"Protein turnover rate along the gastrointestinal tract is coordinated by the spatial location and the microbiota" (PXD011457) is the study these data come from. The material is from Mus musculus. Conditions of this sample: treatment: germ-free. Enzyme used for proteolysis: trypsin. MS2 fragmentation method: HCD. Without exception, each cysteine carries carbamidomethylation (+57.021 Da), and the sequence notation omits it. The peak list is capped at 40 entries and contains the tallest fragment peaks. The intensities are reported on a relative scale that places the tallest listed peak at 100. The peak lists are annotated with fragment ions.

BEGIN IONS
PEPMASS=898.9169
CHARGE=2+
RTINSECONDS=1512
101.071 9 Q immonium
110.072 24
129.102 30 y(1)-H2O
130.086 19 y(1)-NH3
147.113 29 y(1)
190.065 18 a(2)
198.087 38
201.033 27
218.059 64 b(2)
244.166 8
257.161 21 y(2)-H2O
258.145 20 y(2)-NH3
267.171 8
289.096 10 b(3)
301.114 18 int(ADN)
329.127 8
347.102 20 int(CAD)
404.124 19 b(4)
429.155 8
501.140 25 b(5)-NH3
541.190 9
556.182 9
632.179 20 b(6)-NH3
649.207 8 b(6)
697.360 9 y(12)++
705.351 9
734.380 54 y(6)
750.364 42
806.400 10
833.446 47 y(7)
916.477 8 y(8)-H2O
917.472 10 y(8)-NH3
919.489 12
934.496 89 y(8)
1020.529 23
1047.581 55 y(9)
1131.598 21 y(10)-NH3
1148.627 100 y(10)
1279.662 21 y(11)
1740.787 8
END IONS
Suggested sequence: GCADNMTLTVSRSEQK - 99%
Modifications: only the fixed ones
Precursor mass error: -0.0 ppm
Intensity explained: 75%
Cleavages seen: 10 of 15
From protein: PDZ and LIM domain protein 1 (Pdlim1, O70400)
Residues: 72-87
Observed mass: 1795.819 Da